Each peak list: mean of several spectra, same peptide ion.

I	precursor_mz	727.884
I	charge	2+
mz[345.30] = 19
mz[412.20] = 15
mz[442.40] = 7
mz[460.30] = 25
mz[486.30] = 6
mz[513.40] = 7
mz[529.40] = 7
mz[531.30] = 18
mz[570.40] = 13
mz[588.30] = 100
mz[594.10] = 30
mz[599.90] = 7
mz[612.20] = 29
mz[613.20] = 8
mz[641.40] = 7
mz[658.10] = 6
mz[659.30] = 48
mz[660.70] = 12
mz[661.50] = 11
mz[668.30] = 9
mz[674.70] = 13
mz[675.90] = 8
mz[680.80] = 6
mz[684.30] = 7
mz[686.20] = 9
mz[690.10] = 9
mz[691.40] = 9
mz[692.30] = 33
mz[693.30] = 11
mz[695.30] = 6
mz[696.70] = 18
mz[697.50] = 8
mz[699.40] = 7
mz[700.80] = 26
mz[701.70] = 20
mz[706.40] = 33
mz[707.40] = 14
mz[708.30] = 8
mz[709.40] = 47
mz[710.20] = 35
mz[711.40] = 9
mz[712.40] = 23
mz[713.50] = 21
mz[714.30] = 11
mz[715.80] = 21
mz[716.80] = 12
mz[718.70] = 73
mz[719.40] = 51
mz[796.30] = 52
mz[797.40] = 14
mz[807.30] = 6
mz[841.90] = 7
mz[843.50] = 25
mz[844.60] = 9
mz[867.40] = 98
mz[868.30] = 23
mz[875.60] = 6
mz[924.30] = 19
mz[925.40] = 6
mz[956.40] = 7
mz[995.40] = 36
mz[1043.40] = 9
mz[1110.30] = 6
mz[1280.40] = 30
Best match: E(pyro)QTASLIAAGADGLR
Confidence: near certain
Modifications: cyclisation to pyroglutamate on E1; Chemical formula: C61H103N19O22; Monoisotopic mass: 1453.7525 Da; Share of listed intensity explained: 57%; Bonds covered: 9 of 14; Protein's organism: Schizosaccharomyces pombe
Assignments: 345.30 is y(3), 412.20 is b(4), 460.30 is y(4), 531.30 is y(5), 588.30 is y(6), 594.10 is b(6)-H2O, 612.20 is b(6), 613.20 is b(6) isotope, 641.40 is y(7)-H2O, 659.30 is y(7), 712.40 is y(8)-H2O, 718.70 is precursor-H2O^2, 796.30 is b(8), 797.40 is b(8) isotope, 843.50 is y(9), 844.60 is y(9) isotope, 867.40 is b(9), 868.30 is b(9) isotope, 924.30 is b(10), 925.40 is b(10) isotope, 956.40 is y(10), 995.40 is b(11), 1043.40 is y(11), 1110.30 is b(12), 1280.40 is b(14)

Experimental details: The analysed material came from Schizosaccharomyces pombe. The peptide ions were fragmented by CID. The fragment scans are low resolution (about ±0.5 m/z).